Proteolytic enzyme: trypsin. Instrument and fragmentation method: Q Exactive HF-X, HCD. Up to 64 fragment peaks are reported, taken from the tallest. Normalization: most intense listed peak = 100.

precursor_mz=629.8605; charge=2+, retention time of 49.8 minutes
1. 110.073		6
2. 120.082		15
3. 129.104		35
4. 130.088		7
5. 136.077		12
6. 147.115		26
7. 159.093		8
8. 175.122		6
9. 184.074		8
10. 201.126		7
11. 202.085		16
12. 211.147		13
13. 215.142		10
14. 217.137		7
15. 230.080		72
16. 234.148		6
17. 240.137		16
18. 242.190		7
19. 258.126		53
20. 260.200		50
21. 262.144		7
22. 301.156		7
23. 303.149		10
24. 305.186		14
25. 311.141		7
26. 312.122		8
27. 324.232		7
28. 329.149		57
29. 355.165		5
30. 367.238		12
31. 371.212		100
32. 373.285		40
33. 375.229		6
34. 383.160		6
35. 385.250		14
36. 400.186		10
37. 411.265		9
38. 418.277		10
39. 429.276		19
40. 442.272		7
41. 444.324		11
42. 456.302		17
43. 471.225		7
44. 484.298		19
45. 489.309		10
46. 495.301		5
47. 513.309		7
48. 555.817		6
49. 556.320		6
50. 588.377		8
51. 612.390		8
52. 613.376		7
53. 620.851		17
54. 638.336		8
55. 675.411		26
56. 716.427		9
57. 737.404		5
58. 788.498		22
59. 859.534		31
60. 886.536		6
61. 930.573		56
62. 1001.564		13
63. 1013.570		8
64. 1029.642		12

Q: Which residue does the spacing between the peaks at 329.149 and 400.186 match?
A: gap=71.037; residue=alanine (A); residue mass=71.037

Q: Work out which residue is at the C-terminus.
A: Lysine, K.

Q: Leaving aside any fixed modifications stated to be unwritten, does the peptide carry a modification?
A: No modification to report.

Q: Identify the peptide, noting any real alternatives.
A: NDVAALSVAIASK
Estimated confidence: high

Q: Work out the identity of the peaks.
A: y1-H2O at 129.10, y1-NH3 at 130.09, y1 at 147.12, int LS at 201.13, a2 at 202.09, b2 at 230.08, y2 at 234.15, a3 at 301.16, y3 at 305.19, b3-H2O at 311.14, b3-NH3 at 312.12, b3 at 329.15, b4-NH3 at 383.16, b4 at 400.19, b5 at 471.23, y5 at 489.31, y6 at 588.38, p-H2O(2+) at 620.85, y7 at 675.41, y8 at 788.50, y9 at 859.53, y10 at 930.57, y11 at 1029.64

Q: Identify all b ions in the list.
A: b2, b3, b4 and b5.

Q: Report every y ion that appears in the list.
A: y1, y2, y3, y5, y6, y7, y8, y9, y10 and y11.

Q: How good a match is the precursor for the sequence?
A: The expected m/z is 629.8537, making the error +10.8 ppm.

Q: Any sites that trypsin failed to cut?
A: Count: 0.